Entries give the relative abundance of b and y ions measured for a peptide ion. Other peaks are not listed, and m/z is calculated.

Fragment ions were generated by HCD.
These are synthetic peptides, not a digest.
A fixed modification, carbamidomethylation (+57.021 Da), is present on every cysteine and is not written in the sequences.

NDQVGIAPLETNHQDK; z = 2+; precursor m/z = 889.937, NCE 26
Masse 358.1357, Int. 47.0 <b3>
Masse 457.2041, Int. 15.0 <b4>
Masse 627.3097, Int. 24.0 <b6>
Masse 698.3468, Int. 14.0 <b7>
Masse 711.3728, Int. 10.0 <y13++>
Masse 832.9156, Int. 13.0 <y15++>
Masse 871.3904, Int. 10.0 <y7>
Masse 1081.5272, Int. 100.0 <y9>
Masse 1152.5643, Int. 82.0 <y10>
Masse 1265.6484, Int. 14.0 <y11>
Masse 1322.6699, Int. 85.0 <y12>
Masse 1421.7383, Int. 18.0 <y13>

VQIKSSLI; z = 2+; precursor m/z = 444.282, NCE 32
Masse 132.1019, Int. 94.0 <y1>
Masse 228.1343, Int. 100.0 <b2>
Masse 245.1860, Int. 17.0 <y2>
Masse 341.2183, Int. 17.0 <b3>
Masse 394.7475, Int. 2.0 <y7++>
Masse 419.2500, Int. 4.0 <y4>
Masse 547.3450, Int. 47.0 <y5>
Masse 556.3453, Int. 7.0 <b5>
Masse 643.3774, Int. 21.0 <b6>
Masse 660.4291, Int. 80.0 <y6>
Masse 756.4614, Int. 15.0 <b7>
Masse 788.4876, Int. 15.0 <y7>

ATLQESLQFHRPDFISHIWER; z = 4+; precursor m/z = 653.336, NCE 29
Masse 173.0921, Int. 27.9 <b2>
Masse 175.1190, Int. 11.5 <y1>
Masse 302.1661, Int. 1.6 <y4++>
Masse 304.1616, Int. 3.3 <y2>
Masse 370.6956, Int. 8.2 <y5++>
Masse 490.2408, Int. 19.7 <y3>
Masse 531.6075, Int. 3.3 <y12+++>
Masse 543.2773, Int. 3.3 <b5>
Masse 544.2878, Int. 8.2 <y8++>
Masse 578.2933, Int. 13.1 <b10++>
Masse 580.6304, Int. 9.8 <y13+++>
Masse 601.8013, Int. 9.8 <y9++>
Masse 603.3250, Int. 14.8 <y4>
Masse 623.3165, Int. 11.5 <y14+++>
Masse 650.3276, Int. 13.1 <y10++>
Masse 661.0112, Int. 19.7 <y15+++>
Masse 690.0219, Int. 57.4 <y16+++>
Masse 728.3782, Int. 19.7 <y11++>
Masse 733.0361, Int. 100.0 <y17+++>
Masse 740.3839, Int. 6.6 <y5>
Masse 762.3837, Int. 3.3 <b13++>
Masse 769.7272, Int. 49.2 <b19+++>
Masse 775.7223, Int. 63.9 <y18+++>
Masse 796.9077, Int. 24.6 <y12++>
Masse 813.4170, Int. 42.6 <y19+++>
Masse 827.4158, Int. 13.1 <y6>
Masse 835.9179, Int. 1.6 <b14++>
Masse 847.0995, Int. 4.9 <y20+++>
Masse 870.4419, Int. 27.9 <y13++>
Masse 871.4520, Int. 14.8 <b8>
Masse 934.4712, Int. 18.0 <y14++>
Masse 935.9760, Int. 1.6 <b16++>
Masse 940.4999, Int. 1.6 <y7>
Masse 991.0132, Int. 8.2 <y15++>
Masse 1004.5054, Int. 3.3 <b17++>
Masse 1034.5292, Int. 18.0 <y16++>
Masse 1087.5684, Int. 11.5 <y8>
Masse 1099.0505, Int. 14.8 <y17++>
Masse 1155.5793, Int. 3.3 <b10>
Masse 1163.0798, Int. 3.3 <y18++>
Masse 1299.6481, Int. 3.3 <y10>

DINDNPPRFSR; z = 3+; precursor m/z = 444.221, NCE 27
Masse 175.1190, Int. 2.0 <y1>
Masse 229.1183, Int. 4.0 <b2>
Masse 380.2166, Int. 9.0 <y6++>
Masse 409.2194, Int. 1.0 <y3>
Masse 437.2381, Int. 27.0 <y7++>
Masse 494.7516, Int. 10.0 <y8++>
Masse 551.7731, Int. 100.0 <y9++>

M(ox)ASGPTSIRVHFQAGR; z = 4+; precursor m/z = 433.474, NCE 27
Masse 175.1190, Int. 37.0 <y1>
Masse 219.0798, Int. 22.0 <b2>
Masse 232.1404, Int. 4.0 <y2>
Masse 289.6559, Int. 15.0 <y5++>
Masse 303.1775, Int. 32.0 <y3>
Masse 358.1854, Int. 4.0 <y6++>
Masse 390.8879, Int. 21.0 <y10+++>
Masse 424.5704, Int. 19.0 <y11+++>
Masse 431.2361, Int. 29.0 <y4>
Masse 456.9214, Int. 97.0 <y12+++>
Masse 475.9285, Int. 68.0 <y13+++>
Masse 485.7701, Int. 9.0 <y8++>
Masse 504.9392, Int. 100.0 <y14+++>
Masse 508.7633, Int. 9.0 <b10++>
Masse 528.6182, Int. 19.0 <y15+++>
Masse 542.3121, Int. 14.0 <y9++>
Masse 578.3045, Int. 18.0 <y5>
Masse 585.8282, Int. 57.0 <y10++>
Masse 636.3520, Int. 50.0 <y11++>
Masse 684.8784, Int. 37.0 <y12++>
Masse 713.3891, Int. 21.0 <y13++>
Masse 756.9052, Int. 7.0 <y14++>
Masse 1016.5193, Int. 2.0 <b10>

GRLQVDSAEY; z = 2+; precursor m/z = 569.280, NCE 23
Masse 182.0812, Int. 64.0 <y1>
Masse 214.1299, Int. 1.0 <b2>
Masse 311.1237, Int. 11.0 <y2>
Masse 378.7036, Int. 3.0 <b7++>
Masse 382.1609, Int. 3.0 <y3>
Masse 414.2221, Int. 11.0 <b8++>
Masse 455.2725, Int. 7.0 <b4>
Masse 469.1929, Int. 1.0 <y4>
Masse 478.7434, Int. 25.0 <b9++>
Masse 554.3409, Int. 14.0 <b5>
Masse 584.2198, Int. 2.0 <y5>
Masse 669.3679, Int. 13.0 <b6>
Masse 683.2883, Int. 2.0 <y6>
Masse 756.3999, Int. 15.0 <b7>
Masse 827.4370, Int. 62.0 <b8>
Masse 956.4796, Int. 100.0 <b9>

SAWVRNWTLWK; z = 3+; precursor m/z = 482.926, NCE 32
Masse 147.1128, Int. 40.0 <y1>
Masse 159.0764, Int. 46.0 <b2>
Masse 333.1921, Int. 56.0 <y2>
Masse 345.1557, Int. 5.0 <b3>
Masse 357.6877, Int. 2.0 <b6++>
Masse 446.2762, Int. 12.0 <y3>
Masse 502.2773, Int. 13.0 <y7++>
Masse 547.3239, Int. 10.0 <y4>
Masse 551.8115, Int. 57.0 <y8++>
Masse 557.7933, Int. 1.0 <b9++>
Masse 600.3253, Int. 1.0 <b5>
Masse 644.8511, Int. 100.0 <y9++>
Masse 680.3697, Int. 15.0 <y10++>
Masse 714.3682, Int. 7.0 <b6>
Masse 733.4032, Int. 2.0 <y5>
Masse 847.4461, Int. 3.0 <y6>
Masse 1003.5472, Int. 2.0 <y7>
Masse 1114.5792, Int. 7.0 <b9>

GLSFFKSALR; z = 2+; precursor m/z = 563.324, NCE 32
Masse 171.1128, Int. 32.0 <b2>
Masse 175.1190, Int. 21.0 <y1>
Masse 258.1448, Int. 31.0 <b3>
Masse 287.6872, Int. 4.0 <y5++>
Masse 288.2030, Int. 5.0 <y2>
Masse 361.2214, Int. 18.0 <y6++>
Masse 405.2133, Int. 4.0 <b4>
Masse 434.7556, Int. 35.0 <y7++>
Masse 446.2722, Int. 65.0 <y4>
Masse 478.2716, Int. 100.0 <y8++>
Masse 534.8137, Int. 11.0 <y9++>
Masse 552.2817, Int. 3.0 <b5>
Masse 574.3671, Int. 75.0 <y5>
Masse 721.4355, Int. 86.0 <y6>
Masse 767.4086, Int. 3.0 <b7>
Masse 838.4457, Int. 2.0 <b8>
Masse 868.5040, Int. 36.0 <y7>
Masse 951.5298, Int. 3.0 <b9>
Masse 955.5359, Int. 70.0 <y8>

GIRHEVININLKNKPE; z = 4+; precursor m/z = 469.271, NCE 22
Masse 297.1613, Int. 33.3 <b5++>
Masse 346.6956, Int. 66.7 <b6++>
Masse 464.2728, Int. 33.3 <b4>
Masse 535.3036, Int. 66.7 <y9++>
Masse 591.8457, Int. 100.0 <y10++>

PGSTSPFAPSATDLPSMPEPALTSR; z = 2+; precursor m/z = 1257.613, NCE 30
Masse 155.0815, Int. 4.0 <b2>
Masse 175.1190, Int. 8.0 <y1>
Masse 242.1135, Int. 18.0 <b3>
Masse 262.1510, Int. 7.0 <y2>
Masse 343.1612, Int. 5.0 <b4>
Masse 363.1987, Int. 6.0 <y3>
Masse 430.1932, Int. 21.0 <b5>
Masse 476.2827, Int. 6.0 <y4>
Masse 644.3726, Int. 63.0 <y6>
Masse 674.3144, Int. 14.0 <b7>
Masse 745.3515, Int. 57.0 <b8>
Masse 842.4043, Int. 4.0 <b9>
Masse 870.4680, Int. 73.0 <y8>
Masse 885.4406, Int. 5.0 <y17++>
Masse 1001.5084, Int. 15.0 <y9>
Masse 1043.0197, Int. 12.0 <y20++>
Masse 1088.5405, Int. 6.0 <y10>
Masse 1185.5933, Int. 100.0 <y11>
Masse 1216.5481, Int. 16.0 <b13>
Masse 1298.6772, Int. 61.0 <y12>
Masse 1329.6321, Int. 14.0 <b14>
Masse 1413.7042, Int. 15.0 <y13>
Masse 1514.7520, Int. 12.0 <y14>
Masse 1585.7891, Int. 5.0 <y15>
Masse 1672.8210, Int. 5.0 <y16>
Masse 1769.8738, Int. 43.0 <y17>
Masse 1840.9109, Int. 6.0 <y18>

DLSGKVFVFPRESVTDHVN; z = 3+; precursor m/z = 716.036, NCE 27
Masse 133.0608, Int. 22.2 <y1>
Masse 229.1183, Int. 11.1 <b2>
Masse 232.1292, Int. 22.2 <y2>
Masse 600.3351, Int. 22.2 <b6>
Masse 773.8860, Int. 33.3 <y13++>
Masse 823.4203, Int. 22.2 <y14++>
Masse 889.4596, Int. 100.0 <b16++>
Masse 915.9785, Int. 22.2 <y16++>
Masse 957.9891, Int. 55.5 <b17++>
Masse 959.4945, Int. 33.3 <y17++>